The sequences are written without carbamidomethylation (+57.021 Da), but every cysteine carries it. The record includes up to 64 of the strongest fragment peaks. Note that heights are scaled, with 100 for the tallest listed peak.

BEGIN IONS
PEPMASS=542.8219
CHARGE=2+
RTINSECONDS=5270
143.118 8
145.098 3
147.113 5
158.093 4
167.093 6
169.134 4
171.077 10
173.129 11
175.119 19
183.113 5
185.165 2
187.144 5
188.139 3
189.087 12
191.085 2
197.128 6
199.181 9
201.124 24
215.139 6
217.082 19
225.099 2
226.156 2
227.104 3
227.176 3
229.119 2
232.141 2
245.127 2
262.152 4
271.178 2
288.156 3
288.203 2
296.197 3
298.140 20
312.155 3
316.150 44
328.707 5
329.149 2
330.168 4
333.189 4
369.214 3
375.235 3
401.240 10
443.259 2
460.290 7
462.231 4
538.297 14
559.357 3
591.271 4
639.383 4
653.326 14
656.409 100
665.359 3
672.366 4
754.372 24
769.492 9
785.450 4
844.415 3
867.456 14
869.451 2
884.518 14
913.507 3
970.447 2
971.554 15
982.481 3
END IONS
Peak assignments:
  656.409 y6
  316.150 b3
  201.124 b2
  298.140 b3-H2O
  175.119 y1
  971.554 y9
  884.518 y8
  173.129 a2
  769.492 y7
  460.290 y4
  197.128 int(PV)
  328.707 y6++
  183.113 b2-H2O
  169.134 int(PV-CO)
  158.093 y1-NH3
  639.383 y6-NH3
  559.357 y5
  288.156 a3
  369.214 int(PVTA)
  229.119 int(DI)
  288.203 y2
  443.259 y4-NH3
  271.178 y2-NH3
Leading candidate: ISDIPVTAIR, probability 99%
Modified residues: none
Theoretical neutral mass: 1083.6288 Da
Precursor mass error: +0.4 ppm
Matched intensity: 57%
Cleavages seen: 8 of 9
Protein: Dimethylglycine dehydrogenase, mitochondrial (Dmgdh, Q63342)
Organism: Rattus norvegicus
Observed mass: 1083.629 Da
Looks chimeric with: TDLTDYLSR, 2+, precursor 542.27. Ions: b2 217.082, y2 262.152, b3 330.168, y3 375.235, y4 538.297, y5 653.326, y6 754.372, y7 867.456, y8 982.481

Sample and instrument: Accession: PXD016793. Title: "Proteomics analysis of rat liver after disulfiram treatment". Species sampled: Rattus norvegicus. Sample conditions: strain: Sprague-Dawley; material: liver; treatment: disulfiram; dose: 100 mg/kg body weight; medium: standard diet; time: 12 weeks. Peptides were generated by digestion with trypsin. Spectra were recorded on Q Exactive using HCD fragmentation.